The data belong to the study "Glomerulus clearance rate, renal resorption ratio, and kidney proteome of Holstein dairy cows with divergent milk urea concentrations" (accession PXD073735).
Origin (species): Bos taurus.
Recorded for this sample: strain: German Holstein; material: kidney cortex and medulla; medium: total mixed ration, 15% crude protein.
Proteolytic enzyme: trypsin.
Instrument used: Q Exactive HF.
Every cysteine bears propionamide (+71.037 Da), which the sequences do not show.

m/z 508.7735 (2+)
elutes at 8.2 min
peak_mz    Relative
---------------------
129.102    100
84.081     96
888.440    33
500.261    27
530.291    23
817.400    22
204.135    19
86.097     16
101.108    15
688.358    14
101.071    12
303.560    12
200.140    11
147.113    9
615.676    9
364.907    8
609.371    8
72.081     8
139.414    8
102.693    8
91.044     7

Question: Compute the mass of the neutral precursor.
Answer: The value is 1015.532 Da, the product of (m/z − 1.00728) and 2.

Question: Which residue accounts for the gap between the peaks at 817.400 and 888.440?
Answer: It works out to 71.040, which fits alanine (A) (residue mass 71.037).

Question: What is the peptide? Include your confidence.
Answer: KAESAPTQGK
Posterior probability: 0.99
Runners-up: none found

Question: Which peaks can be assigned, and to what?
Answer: 84.081 = imm. K-NH3; 101.071 = imm. Q; 101.108 = a(1); 129.102 = y(1)-H2O; 147.113 = y(1); 200.140 = b(2); 204.135 = y(2); 500.261 = precursor-NH3++; 530.291 = y(5); 688.358 = y(7); 817.400 = y(8); 888.440 = y(9)